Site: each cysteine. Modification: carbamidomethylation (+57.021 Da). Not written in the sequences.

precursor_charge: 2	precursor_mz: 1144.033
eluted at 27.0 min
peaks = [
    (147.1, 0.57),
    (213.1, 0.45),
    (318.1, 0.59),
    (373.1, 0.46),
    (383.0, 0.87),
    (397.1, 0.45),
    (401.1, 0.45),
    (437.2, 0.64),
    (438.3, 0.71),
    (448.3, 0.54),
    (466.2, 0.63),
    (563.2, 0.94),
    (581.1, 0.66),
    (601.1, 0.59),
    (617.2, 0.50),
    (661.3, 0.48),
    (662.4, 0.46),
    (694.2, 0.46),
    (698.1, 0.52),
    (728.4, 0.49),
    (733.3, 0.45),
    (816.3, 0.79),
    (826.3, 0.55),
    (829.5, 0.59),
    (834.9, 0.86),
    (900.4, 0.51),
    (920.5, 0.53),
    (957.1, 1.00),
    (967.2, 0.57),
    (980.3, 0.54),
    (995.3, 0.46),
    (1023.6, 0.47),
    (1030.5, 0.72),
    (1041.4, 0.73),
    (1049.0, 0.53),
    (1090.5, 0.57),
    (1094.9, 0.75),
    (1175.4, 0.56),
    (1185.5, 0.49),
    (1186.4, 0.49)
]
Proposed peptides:
  LVSTMEGLGVDMSGSENANFTK	0.90
Elemental formula: C95H155N25O36S2; Theoretical neutral mass: 2286.0508 Da; Intensity explained: 12%; Bond coverage: 6 of 21; Measured neutral mass: 2286.051 Da
Explained peaks: 147.1 y1 | 1185.5 y11 | 661.3 b6 | 694.2 y6 | 213.1 b2 | 401.1 b4

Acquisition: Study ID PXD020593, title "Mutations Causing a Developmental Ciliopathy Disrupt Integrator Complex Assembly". The study covers Drosophila melanogaster and Homo sapiens. Enzymatic digestion was performed using trypsin. The instrument used was Orbitrap Fusion. Expect fragment mass errors of up to 0.5 m/z.